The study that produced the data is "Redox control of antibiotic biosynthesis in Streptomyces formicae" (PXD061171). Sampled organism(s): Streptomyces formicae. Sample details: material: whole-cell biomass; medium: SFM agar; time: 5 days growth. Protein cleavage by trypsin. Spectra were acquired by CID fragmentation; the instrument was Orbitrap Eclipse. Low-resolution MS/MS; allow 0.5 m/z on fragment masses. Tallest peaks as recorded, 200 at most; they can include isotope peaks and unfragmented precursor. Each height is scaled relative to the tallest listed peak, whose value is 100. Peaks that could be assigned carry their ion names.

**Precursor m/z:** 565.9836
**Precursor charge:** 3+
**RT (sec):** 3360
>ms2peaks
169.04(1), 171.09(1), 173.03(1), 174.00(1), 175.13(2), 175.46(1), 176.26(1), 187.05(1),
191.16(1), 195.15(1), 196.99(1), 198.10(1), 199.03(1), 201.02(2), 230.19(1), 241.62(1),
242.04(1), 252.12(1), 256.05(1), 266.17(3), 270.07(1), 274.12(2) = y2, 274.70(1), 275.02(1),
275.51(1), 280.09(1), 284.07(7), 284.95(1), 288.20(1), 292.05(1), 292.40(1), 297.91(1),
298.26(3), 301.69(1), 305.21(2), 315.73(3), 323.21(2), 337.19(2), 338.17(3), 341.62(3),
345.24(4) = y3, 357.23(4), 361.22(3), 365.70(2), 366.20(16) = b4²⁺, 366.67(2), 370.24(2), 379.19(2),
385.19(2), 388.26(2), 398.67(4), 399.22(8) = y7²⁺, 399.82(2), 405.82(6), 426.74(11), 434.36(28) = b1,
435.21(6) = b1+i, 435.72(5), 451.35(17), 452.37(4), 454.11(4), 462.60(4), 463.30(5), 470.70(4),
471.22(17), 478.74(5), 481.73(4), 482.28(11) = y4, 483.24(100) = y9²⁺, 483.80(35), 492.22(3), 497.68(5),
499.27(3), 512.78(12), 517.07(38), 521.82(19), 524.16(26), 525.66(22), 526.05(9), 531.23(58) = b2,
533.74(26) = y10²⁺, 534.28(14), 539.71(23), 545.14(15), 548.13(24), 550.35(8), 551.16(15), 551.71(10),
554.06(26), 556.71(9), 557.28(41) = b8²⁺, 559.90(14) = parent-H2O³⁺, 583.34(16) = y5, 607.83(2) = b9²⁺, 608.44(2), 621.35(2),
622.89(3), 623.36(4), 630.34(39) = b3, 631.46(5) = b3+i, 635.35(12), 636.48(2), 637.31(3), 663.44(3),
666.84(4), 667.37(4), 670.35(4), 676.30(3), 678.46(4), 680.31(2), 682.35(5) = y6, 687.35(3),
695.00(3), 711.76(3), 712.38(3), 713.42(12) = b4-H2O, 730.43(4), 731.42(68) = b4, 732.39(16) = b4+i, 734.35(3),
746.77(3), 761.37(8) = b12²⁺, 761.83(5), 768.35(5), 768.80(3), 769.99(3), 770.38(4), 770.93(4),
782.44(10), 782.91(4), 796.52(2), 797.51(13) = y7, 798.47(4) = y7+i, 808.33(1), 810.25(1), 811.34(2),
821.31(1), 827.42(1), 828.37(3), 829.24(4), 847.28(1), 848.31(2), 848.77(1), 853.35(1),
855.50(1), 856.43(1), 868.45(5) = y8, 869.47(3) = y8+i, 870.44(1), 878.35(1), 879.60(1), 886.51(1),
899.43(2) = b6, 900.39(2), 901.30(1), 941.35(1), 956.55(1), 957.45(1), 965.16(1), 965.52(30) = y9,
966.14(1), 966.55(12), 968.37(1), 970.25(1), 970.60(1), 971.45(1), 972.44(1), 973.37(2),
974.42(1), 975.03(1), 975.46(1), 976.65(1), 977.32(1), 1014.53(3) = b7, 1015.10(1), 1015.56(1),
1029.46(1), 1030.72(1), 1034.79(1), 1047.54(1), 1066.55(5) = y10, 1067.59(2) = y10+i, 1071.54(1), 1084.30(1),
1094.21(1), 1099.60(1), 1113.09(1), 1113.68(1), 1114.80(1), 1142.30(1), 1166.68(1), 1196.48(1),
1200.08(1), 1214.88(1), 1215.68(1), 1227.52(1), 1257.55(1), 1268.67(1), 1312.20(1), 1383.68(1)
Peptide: [TMTpro]-EPVTPADVTHAVR (99%)
Modified residues: a TMTpro tag on the N-terminus
Formula: C68[13C]7H123N19[15N]2O23
Monoisotopic mass: 1694.9276 Da
Matched intensity: 46%
Backbone bonds with an ion: 12 of 12
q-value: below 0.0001
Precursor neutral mass: 1694.929 Da